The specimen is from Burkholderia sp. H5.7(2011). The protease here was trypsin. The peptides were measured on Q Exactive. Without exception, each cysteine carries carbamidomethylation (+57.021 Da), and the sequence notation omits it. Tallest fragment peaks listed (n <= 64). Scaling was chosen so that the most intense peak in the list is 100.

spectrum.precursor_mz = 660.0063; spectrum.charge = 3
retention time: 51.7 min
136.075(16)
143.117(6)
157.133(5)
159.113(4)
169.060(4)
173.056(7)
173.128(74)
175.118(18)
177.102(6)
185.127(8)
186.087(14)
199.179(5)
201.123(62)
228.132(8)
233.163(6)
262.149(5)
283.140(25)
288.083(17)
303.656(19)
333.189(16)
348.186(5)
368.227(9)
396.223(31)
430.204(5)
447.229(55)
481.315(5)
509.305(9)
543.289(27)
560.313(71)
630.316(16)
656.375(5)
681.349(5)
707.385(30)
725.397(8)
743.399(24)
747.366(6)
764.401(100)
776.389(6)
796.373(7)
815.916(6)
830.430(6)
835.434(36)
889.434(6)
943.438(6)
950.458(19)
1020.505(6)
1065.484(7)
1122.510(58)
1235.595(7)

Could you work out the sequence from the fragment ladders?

Precursor m/z = 660.0063, charge = 3+, neutral mass = 1976.997 Da.

The y series is read from the C-terminus and starts from water plus a proton (19.018):
y1 175.118: +156.100 = R
y2 262.149: +87.031 = S
y3 333.189: +71.040 = A
y4 447.229: +114.040 = N
y5 560.313: +113.084 = L/I
y6 707.385: +147.072 = F
y7 764.401: +57.016 = G
y8 835.434: +71.033 = A
y9 950.458: +115.024 = D
y10 1065.484: +115.026 = D
y11 1122.510: +57.026 = G
y12 1235.595: +113.085 = L/I
End of the y ladder to MH+: 742.41 = a gap that this step does not resolve

Take a proton (1.007) as the start and read the b series from the N-terminus:
b2 201.123: +200.116 = a gap, perhaps L/I + S, or T + V
b3 348.186: +147.063 = F
b 630.316: +282.130 = a gap that this step does not resolve
b 743.399: +113.083 = L/I

These singly charged ions give only part of the sequence: [200.116 Da]F[282.130 Da]LLGDDAGFLNASR. Any L could be I.

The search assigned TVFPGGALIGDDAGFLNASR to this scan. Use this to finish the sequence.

Gap 200.116 -> TV (200.116)
Gap 282.130 -> PGGA (282.133)
Total: 1976.996 Da calculated, 1976.997 Da from the precursor.

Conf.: 99%
Peak annotations: y7 at 764.401; a2 at 173.128; y5 at 560.313; b2 at 201.123; y11 at 1122.510; y4 at 447.229; y8 at 835.434; internal PGGAL at 396.223; y6 at 707.385; y5-17 at 543.289; internal PGGA at 283.140; b8 at 743.399; y9 at 950.458; y1 at 175.118; internal GDD at 288.083; b7 at 630.316; y3 at 333.189; internal NA at 186.087; internal PGGALI at 509.305; b8-18 at 725.397; internal LN at 228.132; internal AL at 185.127; y10 at 1065.484; y12 at 1235.595; internal GD at 173.056; y7-17 at 747.366; y17^2+ at 815.916; y18^2+ at 889.434; y2 at 262.149; b3 at 348.186; y4-17 at 430.204; internal AL-28 at 157.133